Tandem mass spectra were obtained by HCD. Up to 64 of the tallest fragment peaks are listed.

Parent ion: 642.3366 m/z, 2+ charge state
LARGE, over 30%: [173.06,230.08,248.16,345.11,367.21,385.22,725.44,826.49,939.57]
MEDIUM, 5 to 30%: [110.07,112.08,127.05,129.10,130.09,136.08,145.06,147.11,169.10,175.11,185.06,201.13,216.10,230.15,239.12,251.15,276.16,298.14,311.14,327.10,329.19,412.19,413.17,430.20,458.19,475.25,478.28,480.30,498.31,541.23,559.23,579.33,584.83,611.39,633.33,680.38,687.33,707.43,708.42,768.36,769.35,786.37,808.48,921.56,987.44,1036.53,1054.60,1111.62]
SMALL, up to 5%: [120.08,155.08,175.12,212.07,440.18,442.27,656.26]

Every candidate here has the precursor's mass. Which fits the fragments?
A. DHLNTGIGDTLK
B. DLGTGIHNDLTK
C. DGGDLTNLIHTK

DGGDLTNLIHTK, candidate C. Matched b and y ion counts: 2 for A, 3 for B and 16 for C.

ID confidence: firm
Ions assigned: 110.07 is H immonium; 129.10 is y(1)-H2O; 130.09 is y(1)-NH3; 145.06 is a(2); 147.11 is y(1); 173.06 is b(2); 212.07 is b(3)-H2O; 216.10 is internal-TN; 230.08 is b(3); 230.15 is y(2)-H2O; 239.12 is internal-HT; 248.16 is y(2); 251.15 is internal-IH; 327.10 is b(4)-H2O; 329.19 is internal-LTN; 345.11 is b(4); 367.21 is y(3)-H2O; 385.22 is y(3); 430.20 is a(5); 440.18 is b(5)-H2O; 442.27 is internal-LTNL; 458.19 is b(5); 478.28 is internal-NLIH; 480.30 is y(4)-H2O; 498.31 is y(4); 541.23 is b(6)-H2O; 584.83 is y(11)^2+; 611.39 is y(5); 633.33 is precursor-H2O^2+; 656.26 is b(7)-NH3; 707.43 is y(6)-H2O; 708.42 is y(6)-NH3; 725.44 is y(6); 768.36 is b(8)-H2O; 769.35 is b(8)-NH3; 786.37 is b(8); 808.48 is y(7)-H2O; 826.49 is y(7); 921.56 is y(8)-H2O; 939.57 is y(8); 1054.60 is y(9); 1111.62 is y(10)